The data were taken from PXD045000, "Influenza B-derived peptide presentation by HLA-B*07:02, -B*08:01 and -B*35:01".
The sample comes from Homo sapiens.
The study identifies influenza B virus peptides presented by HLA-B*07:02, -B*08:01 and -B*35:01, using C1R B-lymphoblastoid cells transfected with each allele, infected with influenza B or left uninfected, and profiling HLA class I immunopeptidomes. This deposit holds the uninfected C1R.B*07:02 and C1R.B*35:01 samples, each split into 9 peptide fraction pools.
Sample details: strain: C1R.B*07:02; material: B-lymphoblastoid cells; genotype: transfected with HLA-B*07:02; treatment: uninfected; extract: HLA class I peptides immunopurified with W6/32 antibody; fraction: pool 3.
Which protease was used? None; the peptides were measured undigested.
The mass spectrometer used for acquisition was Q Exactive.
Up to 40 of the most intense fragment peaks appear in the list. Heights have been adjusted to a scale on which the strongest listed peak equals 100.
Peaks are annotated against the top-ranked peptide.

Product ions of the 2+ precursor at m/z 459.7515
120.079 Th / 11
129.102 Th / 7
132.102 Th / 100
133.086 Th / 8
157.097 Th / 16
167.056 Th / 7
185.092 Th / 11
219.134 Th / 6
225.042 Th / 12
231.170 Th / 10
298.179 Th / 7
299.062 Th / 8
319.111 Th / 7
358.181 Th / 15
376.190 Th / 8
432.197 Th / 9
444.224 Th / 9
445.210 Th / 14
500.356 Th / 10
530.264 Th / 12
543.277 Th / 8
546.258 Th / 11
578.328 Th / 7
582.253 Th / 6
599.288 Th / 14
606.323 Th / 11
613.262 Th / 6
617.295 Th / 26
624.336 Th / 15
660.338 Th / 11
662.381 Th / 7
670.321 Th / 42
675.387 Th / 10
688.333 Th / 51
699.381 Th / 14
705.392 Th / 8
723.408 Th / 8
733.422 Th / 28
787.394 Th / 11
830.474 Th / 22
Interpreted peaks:
| m/z | ion |
|---|---|
| 132.102 | y1 |
| 231.170 | y2 |
| 185.092 | b2 |
| 298.179 | b3 |
| 445.210 | b4 |
| 546.258 | b5 |
| 617.295 | b6 |
| 688.333 | b7 |
| 787.394 | b8 |
| 599.288 | b6-H2O |
| 624.336 | b7-CH4SO |
| 670.321 | b7-H2O |
| 157.097 | a2 |
| 660.338 | a7 |
| 358.181 | int PLM[+15.9949] |
| 530.264 | int PLM[+15.9949]TA |
Matches:
#1 SPLM[+15.9949]TAAVL | 99%
Mods: oxidation on M4
Formula: C40H71N9O13S
Calculated monoisotopic mass: 917.4892 Da
Share of listed intensity explained: 60%
Bond coverage: 7 of 8
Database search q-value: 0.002
Organism: Homo sapiens
Observed mass: 917.488 Da
Residues whose order the peaks leave open: S1-P2